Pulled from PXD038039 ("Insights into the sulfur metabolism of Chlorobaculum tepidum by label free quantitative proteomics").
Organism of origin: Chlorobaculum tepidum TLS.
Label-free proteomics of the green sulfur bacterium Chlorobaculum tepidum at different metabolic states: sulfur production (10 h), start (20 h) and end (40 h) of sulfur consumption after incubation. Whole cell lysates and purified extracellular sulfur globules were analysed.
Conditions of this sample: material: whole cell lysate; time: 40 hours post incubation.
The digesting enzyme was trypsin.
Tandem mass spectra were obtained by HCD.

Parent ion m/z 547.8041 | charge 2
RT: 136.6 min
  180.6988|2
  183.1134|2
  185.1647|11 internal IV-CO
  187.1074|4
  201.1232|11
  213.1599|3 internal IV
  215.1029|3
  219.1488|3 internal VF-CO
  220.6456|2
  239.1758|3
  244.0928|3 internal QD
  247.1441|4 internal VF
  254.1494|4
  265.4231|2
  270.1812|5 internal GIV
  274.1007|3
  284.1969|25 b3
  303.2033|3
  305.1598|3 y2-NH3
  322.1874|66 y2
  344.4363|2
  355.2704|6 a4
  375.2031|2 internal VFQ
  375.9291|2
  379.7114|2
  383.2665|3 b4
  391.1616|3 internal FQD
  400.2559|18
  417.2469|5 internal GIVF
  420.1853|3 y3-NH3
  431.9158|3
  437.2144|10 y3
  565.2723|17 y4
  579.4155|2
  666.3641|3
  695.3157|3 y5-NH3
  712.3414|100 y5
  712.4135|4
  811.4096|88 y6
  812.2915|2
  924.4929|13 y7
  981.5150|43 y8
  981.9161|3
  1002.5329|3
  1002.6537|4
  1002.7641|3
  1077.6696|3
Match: LGIVFQDFR (0.99)
Chemical formula: C52H79N13O13 | Monoisotopic mass: 1093.5920 Da | Precursor mass error: +1.5 ppm | Cleavages seen: 7 of 8 | Protein's organism: Chlorobaculum tepidum | Precursor neutral mass: 1093.594 Da | Order not shown by the fragments: F8-R9